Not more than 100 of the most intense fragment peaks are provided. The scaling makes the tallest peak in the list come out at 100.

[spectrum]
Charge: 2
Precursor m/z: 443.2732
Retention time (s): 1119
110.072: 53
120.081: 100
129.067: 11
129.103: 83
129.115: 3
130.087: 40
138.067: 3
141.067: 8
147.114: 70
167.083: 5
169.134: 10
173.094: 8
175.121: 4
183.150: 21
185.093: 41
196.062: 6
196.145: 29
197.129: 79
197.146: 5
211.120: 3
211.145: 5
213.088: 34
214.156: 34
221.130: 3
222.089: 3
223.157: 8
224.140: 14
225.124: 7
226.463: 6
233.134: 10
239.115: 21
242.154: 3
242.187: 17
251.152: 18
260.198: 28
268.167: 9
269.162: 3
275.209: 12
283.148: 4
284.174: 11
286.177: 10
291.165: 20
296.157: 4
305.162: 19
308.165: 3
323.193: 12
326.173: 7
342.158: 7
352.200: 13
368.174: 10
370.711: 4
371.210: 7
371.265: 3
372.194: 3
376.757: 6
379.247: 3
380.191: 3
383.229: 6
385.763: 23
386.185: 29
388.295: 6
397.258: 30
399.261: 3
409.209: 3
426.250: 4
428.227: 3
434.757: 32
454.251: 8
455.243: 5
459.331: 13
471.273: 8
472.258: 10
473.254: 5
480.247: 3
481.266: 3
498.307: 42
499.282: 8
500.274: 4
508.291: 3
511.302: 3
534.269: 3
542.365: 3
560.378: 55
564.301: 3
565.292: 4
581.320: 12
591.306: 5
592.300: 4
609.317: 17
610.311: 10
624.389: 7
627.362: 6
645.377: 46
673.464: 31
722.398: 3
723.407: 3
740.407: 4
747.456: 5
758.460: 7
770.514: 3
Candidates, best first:
1. DPITALKK (0.99)
Share of listed intensity explained: 32% | Bond coverage: 7 of 7 | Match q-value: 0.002 | Precursor neutral mass: 884.532 Da | Order taken from the database: none
Fragment assignments: y1-H2O at 129.103, y1-NH3 at 130.087, y1 at 147.114, a2 at 185.093, b2 at 213.088, int ITA-H2O at 268.167, y2 at 275.209, int ITA at 286.177, b3-H2O at 308.165, b3 at 326.173, y3-NH3 at 371.265, y7-H2O++ at 376.757, int PITA at 383.229, y7++ at 385.763, y3 at 388.295, int ITAL at 399.261, b4-H2O at 409.209, y4 at 459.331, b5-H2O at 480.247, y5-H2O at 542.365, y5 at 560.378, y6 at 673.464, y7 at 770.514

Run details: enzyme=trypsin. Fragmentation = HCD.